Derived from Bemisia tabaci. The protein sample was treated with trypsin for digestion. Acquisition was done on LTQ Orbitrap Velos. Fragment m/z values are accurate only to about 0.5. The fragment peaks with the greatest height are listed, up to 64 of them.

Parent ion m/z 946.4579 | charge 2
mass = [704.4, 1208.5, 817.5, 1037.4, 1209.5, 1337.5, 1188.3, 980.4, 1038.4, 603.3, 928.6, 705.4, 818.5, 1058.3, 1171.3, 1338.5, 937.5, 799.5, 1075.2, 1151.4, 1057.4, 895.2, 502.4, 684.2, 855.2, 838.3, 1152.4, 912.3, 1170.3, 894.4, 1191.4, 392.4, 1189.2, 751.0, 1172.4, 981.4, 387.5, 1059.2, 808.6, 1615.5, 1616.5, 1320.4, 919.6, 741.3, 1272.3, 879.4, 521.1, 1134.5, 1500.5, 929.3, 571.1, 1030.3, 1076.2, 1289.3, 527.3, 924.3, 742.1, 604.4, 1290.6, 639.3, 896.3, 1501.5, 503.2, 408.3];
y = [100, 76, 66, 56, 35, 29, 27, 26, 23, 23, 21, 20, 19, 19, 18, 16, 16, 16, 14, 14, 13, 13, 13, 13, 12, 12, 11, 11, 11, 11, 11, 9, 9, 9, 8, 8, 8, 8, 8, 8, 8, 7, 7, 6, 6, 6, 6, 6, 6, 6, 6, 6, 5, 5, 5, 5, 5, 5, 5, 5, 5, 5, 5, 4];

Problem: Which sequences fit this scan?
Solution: LYDYEGNGYITTDVLR - 0.99

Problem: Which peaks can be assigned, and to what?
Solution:
502.4  y4
603.3  y5
704.4  y6
817.5  y7
980.4  y8
1037.4  y9
1151.4  y10
1208.5  y11
1337.5  y12
1500.5  y13
751.0  y13++
1615.5  y14
808.6  y14++
684.2  b5
741.3  b6
855.2  b7
912.3  b8
1075.2  b9
1188.3  b10
1289.3  b11
1134.5  y10-NH3
1191.4  y11-NH3
1320.4  y12-NH3
838.3  b7-NH3
895.2  b8-NH3
1057.4  b9-H2O
1058.3  b9-NH3
1170.3  b10-H2O
1171.3  b10-NH3
1272.3  b11-NH3
937.5  prec-H2O++
503.2  y4 iso1
604.4  y5 iso1
705.4  y6 iso1
818.5  y7 iso1
896.3  b8-NH3 iso1
981.4  y8 iso1
1038.4  y9 iso1
1059.2  b9-NH3 iso1
1076.2  b9 iso1
1152.4  y10 iso1
1172.4  b10-NH3 iso1
1189.2  b10 iso1
1209.5  y11 iso1
1338.5  y12 iso1
1501.5  y13 iso1
1616.5  y14 iso1

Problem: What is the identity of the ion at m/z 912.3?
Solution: The ion b8 gives the peak at m/z 912.3; it corresponds to the first 8 residues (LYDYEGNG), charge 1+.